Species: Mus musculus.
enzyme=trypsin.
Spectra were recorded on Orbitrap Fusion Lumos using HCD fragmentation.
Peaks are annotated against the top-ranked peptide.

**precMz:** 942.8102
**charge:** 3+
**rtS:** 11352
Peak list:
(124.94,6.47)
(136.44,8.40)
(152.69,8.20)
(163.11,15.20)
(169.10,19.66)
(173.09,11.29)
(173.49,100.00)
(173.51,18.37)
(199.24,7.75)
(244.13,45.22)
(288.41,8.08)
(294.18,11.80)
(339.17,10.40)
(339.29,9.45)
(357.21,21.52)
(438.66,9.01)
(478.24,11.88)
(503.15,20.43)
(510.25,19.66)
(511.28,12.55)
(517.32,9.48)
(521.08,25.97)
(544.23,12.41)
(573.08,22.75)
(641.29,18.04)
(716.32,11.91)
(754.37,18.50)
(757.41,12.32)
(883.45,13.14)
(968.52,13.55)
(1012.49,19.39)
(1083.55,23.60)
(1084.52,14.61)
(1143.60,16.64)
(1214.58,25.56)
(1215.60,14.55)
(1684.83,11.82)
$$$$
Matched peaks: b3 = 244.13, y10 = 1214.58, y9 = 1083.55, b4 = 357.21, int PA = 169.10, y4 = 510.25, b11-H2O = 1012.49, y6 = 754.37, y5 = 641.29, b12 = 1143.60, y20-NH3++ = 1084.52, y8 = 968.52, b10-H2O = 883.45, b8 = 757.41, y2 = 294.18, b2 = 173.09
Peptide candidates: {"TAAIITADGSEIPASTLMDTLLMTDFK": "90%"}
Mods: none; Monoisotopic mass: 2825.4078 Da; Precursor error: +0.3 ppm; Intensity explained: 46%; Cleavages seen: 12 of 26; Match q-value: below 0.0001; From protein: Calcium uniporter regulatory subunit MCUb, mitochondrial (Mcub, Q810S1); Protein positions: 118-144; Species: Mus musculus; Order taken from the database: T1-A2, I5-D8, G9-I12, P13-L17, T20-L21, T24-D25, F26-K27